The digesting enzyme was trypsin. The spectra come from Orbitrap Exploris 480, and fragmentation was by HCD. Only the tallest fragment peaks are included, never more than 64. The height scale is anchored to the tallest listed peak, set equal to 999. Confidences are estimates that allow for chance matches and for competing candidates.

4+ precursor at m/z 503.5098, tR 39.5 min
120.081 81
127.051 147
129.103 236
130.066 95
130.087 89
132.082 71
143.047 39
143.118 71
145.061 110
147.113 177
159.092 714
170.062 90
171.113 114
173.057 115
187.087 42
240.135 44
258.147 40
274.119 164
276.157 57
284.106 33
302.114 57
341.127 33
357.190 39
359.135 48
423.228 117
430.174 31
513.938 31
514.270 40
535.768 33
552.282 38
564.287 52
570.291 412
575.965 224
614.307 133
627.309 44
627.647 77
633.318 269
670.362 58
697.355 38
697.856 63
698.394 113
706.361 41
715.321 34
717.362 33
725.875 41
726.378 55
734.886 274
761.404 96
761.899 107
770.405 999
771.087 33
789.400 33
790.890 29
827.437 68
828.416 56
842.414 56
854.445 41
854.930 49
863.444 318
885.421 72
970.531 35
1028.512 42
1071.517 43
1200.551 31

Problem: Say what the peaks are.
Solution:
- immonium F, 120.081
- y1-H2O+, 129.103
- y2-NH3++, 130.066
- y1-NH3+, 130.087
- a2+, 143.118
- int GD-CO, 145.061
- y1+, 147.113
- immonium W, 159.092
- b2+, 171.113
- int GD, 173.057
- a3+, 258.147
- int DW-CO, 274.119
- y2+, 276.157
- int DW, 302.114
- int AER, 357.190
- int GDW, 359.135
- y3+, 423.228
- int GDWA, 430.174
- y12+++, 513.938
- y12+++ M+1, 514.270
- y8++, 535.768
- y4-H2O+, 552.282
- y4+, 570.291
- y13+++, 575.965
- y14+++, 614.307
- y15+++, 633.318
- y10++, 670.362
- y5+, 698.394
- y11-H2O++, 725.875
- y11-NH3++, 726.378
- y11++, 734.886
- y12-H2O++, 761.404
- y12-NH3++, 761.899
- y12++, 770.405
- y6+, 827.437
- b7+, 828.416
- y13-H2O++, 854.445
- y13-NH3++, 854.930
- y13++, 863.444

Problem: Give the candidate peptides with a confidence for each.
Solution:
  LGDWAERIGWEKFFEK (0.99)